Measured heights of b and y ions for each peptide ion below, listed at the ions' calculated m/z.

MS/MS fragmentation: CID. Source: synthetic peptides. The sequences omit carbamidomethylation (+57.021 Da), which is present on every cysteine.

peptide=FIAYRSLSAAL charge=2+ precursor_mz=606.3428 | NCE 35
203.139 = 7 "y_2"
261.160 = 10 "b_2"
274.176 = 2 "y_3"
332.197 = 4 "b_3"
359.216 = 1 "y_7²⁺"
361.208 = 6 "y_4"
440.748 = 2 "y_8²⁺"
469.758 = 2 "b_8²⁺"
474.292 = 4 "y_5"
476.267 = 5 "y_9²⁺"
495.260 = 2 "b_4"
505.277 = 23 "b_9²⁺"
532.809 = 11 "y_10²⁺"
540.795 = 100 "b_10²⁺"
561.324 = 7 "y_6"
651.361 = 6 "b_5"
717.425 = 6 "y_7"
738.393 = 2 "b_6"
851.477 = 26 "b_7"
880.489 = 11 "y_8"
938.509 = 10 "b_8"
951.526 = 44 "y_9"
1009.547 = 22 "b_9"
1080.584 = 10 "b_10"

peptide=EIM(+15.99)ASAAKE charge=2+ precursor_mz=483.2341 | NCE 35
148.060 = 43 "y_1"
243.134 = 7 "b_2"
276.155 = 100 "y_2"
347.193 = 79 "y_3"
362.171 = 63 "y_7²⁺"
390.169 = 8 "b_3"
409.707 = 11 "b_8²⁺"
418.230 = 78 "y_4"
505.262 = 66 "y_5"
548.238 = 3 "b_5"
576.299 = 70 "y_6"
690.313 = 16 "b_7"
723.334 = 38 "y_7"
818.408 = 17 "b_8"

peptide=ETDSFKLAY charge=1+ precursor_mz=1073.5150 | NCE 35
346.124 = 2 "b_3"
433.157 = 2 "b_4"
494.297 = 10 "y_4"
580.225 = 12 "b_5"
641.366 = 3 "y_5"
708.320 = 12 "b_6"
728.398 = 10 "y_6"
821.404 = 72 "b_7"
843.425 = 4 "y_7"
892.441 = 100 "b_8"
944.472 = 4 "y_8"

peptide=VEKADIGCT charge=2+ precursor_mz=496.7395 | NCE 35
229.118 = 35 "b_2"
280.096 = 12 "y_2"
337.118 = 25 "y_3"
357.213 = 15 "b_3"
382.684 = 5 "y_7²⁺"
428.250 = 35 "b_4"
437.210 = 62 "b_8²⁺"
447.205 = 10 "y_8²⁺"
450.202 = 27 "y_4"
543.277 = 30 "b_5"
565.229 = 5 "y_5"
636.266 = 38 "y_6"
656.361 = 85 "b_6"
713.383 = 25 "b_7"
764.361 = 100 "y_7"
873.413 = 43 "b_8"
893.403 = 15 "y_8"

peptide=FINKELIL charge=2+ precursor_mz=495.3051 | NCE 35
245.186 = 10 "y_2"
261.160 = 18 "b_2"
308.207 = 4 "y_5²⁺"
358.270 = 4 "y_3"
365.229 = 4 "y_6²⁺"
375.203 = 10 "b_3"
421.771 = 100 "y_7²⁺"
429.758 = 57 "b_7²⁺"
487.313 = 14 "y_4"
615.408 = 6 "y_5"
632.340 = 4 "b_5"
729.451 = 35 "y_6"
745.424 = 18 "b_6"
842.535 = 16 "y_7"
858.508 = 39 "b_7"